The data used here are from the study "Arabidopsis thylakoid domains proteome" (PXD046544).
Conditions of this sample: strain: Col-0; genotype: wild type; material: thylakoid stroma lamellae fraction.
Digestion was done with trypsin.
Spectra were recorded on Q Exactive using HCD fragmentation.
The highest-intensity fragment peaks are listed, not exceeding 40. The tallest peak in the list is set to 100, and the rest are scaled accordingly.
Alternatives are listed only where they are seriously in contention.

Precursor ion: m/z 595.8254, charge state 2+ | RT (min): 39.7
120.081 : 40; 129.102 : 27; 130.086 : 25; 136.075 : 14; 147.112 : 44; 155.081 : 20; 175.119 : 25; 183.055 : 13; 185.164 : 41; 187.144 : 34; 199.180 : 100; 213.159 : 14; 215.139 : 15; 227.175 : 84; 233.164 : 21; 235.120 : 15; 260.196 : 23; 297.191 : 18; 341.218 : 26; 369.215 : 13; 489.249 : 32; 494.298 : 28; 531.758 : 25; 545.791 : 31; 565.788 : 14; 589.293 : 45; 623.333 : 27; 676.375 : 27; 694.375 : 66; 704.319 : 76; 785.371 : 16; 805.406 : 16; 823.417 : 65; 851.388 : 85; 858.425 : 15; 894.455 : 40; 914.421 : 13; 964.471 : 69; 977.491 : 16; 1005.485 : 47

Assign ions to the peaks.
y1+ +R 175.119 | y5+ 589.293 | y6+ +N[Deamidated] 704.319 | y7+ +F 851.388 | y8+ +I 964.471 | b2+ +LI 227.175 | a2+ 199.180 | immonium F 120.081

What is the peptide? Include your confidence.
LIIFN[Deamidated]GELDR, near certain

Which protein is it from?
(thale cress) hypothetical protein (At5g48790, A0A178UIU7), residues 224 to 233 (not unique: other genes encoding it, 1).

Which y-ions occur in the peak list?
y1, y5, y6, y7 and y8.

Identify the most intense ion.
At m/z 199.180 the ion is a2+, which denotes the first 2 residues (LI), charge 1+, minus CO.

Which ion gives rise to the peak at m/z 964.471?
The signal at m/z 964.471 is annotated y8+: the last 8 residues (IFNGELDR), charge 1+.